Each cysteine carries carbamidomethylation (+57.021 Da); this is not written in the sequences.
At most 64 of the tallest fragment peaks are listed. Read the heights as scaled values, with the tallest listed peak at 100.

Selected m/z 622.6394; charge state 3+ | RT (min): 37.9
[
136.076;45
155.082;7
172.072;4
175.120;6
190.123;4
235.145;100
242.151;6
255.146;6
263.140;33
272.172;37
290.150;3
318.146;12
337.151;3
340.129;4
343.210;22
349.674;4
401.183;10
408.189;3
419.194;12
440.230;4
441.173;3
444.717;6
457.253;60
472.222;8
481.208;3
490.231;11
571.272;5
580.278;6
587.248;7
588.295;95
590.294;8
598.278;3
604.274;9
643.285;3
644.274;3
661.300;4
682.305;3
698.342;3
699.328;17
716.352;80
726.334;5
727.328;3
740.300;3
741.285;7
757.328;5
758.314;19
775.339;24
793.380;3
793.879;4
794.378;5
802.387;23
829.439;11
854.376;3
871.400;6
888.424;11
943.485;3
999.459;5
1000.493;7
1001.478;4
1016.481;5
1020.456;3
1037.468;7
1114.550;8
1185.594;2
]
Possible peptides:
  YVPGYTANGNIQMNAPR (99%)
PTMs: none
Elemental formula: C81H124N24O25S
Calculated monoisotopic mass: 1864.8890 Da
Intensity explained: 78%
Protein's organism: Homo sapiens
Precursor neutral mass: 1864.896 Da
Assignments:
[
136.076;45 "immonium Y"
155.082;7 "internal-PG"
172.072;4 "internal-NG"
175.120;6 "y1"
190.123;4 "unknown"
235.145;100 "a2"
242.151;6 "internal-IQ"
255.146;6 "y2-NH3"
263.140;33 "b2"
272.172;37 "y2"
290.150;3 "unknown"
318.146;12 "internal-PGY"
337.151;3 "unknown"
340.129;4 "unknown"
343.210;22 "y3"
349.674;4 "unknown"
401.183;10 "unknown"
408.189;3 "unknown"
419.194;12 "internal-PGYT"
440.230;4 "y4-NH3"
441.173;3 "unknown"
444.717;6 "unknown"
457.253;60 "y4"
472.222;8 "unknown"
481.208;3 "unknown"
490.231;11 "internal-PGYTA"
571.272;5 "y5-NH3"
580.278;6 "b5"
587.248;7 "unknown"
588.295;95 "y5"
590.294;8 "unknown"
598.278;3 "unknown"
604.274;9 "internal-PGYTAN"
643.285;3 "unknown"
644.274;3 "unknown"
661.300;4 "unknown"
682.305;3 "unknown"
698.342;3 "unknown"
699.328;17 "y6-NH3"
716.352;80 "y6"
726.334;5 "unknown"
727.328;3 "unknown"
740.300;3 "unknown"
741.285;7 "unknown"
757.328;5 "unknown"
758.314;19 "unknown"
775.339;24 "unknown"
793.380;3 "y15-H2O++"
793.879;4 "y15-NH3++"
794.378;5 "y15-NH3++ isotope"
802.387;23 "y15++"
829.439;11 "y7"
854.376;3 "unknown"
871.400;6 "unknown"
888.424;11 "unknown"
943.485;3 "y8"
999.459;5 "unknown"
1000.493;7 "y9"
1001.478;4 "unknown"
1016.481;5 "unknown"
1020.456;3 "b10-NH3"
1037.468;7 "b10"
1114.550;8 "y10"
1185.594;2 "y11"
]

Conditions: This sample is of Homo sapiens origin. The technique used to fragment the peptides was HCD.